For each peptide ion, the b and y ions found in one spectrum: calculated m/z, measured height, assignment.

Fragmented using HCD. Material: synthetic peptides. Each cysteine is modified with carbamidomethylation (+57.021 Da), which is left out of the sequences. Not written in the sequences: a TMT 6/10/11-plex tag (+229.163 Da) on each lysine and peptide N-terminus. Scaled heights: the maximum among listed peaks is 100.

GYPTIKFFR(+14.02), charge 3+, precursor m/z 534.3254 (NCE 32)
189.1346 78 y1
287.1917 9 b1
336.2030 3 y2
420.7683 4 y4++
450.2550 31 b2
477.3103 5 y5++
483.2714 7 y3
559.8524 75 b6++
633.3865 69 b7++
648.3555 13 b4
657.8922 13 y8++
706.9208 100 b8++
761.4395 5 b5
840.5293 5 y4
1151.7139 5 y7

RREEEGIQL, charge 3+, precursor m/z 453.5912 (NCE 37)
132.1019 17 y1
271.6898 7 b2++
336.2112 2 b3++
400.7325 6 b4++
465.2538 19 b5++
493.7645 100 b6++
550.3065 25 b7++
614.3358 10 b8++
986.5217 2 b6

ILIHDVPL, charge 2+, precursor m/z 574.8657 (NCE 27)
132.1019 4 y1
229.1547 100 y2
328.2231 3 y3
343.2543 1 b1
353.7443 4 b4++
411.2578 38 b5++
456.3383 2 b2
460.7920 17 b6++
569.4224 6 b3
706.4813 2 b4
821.5082 10 b5
920.5767 15 b6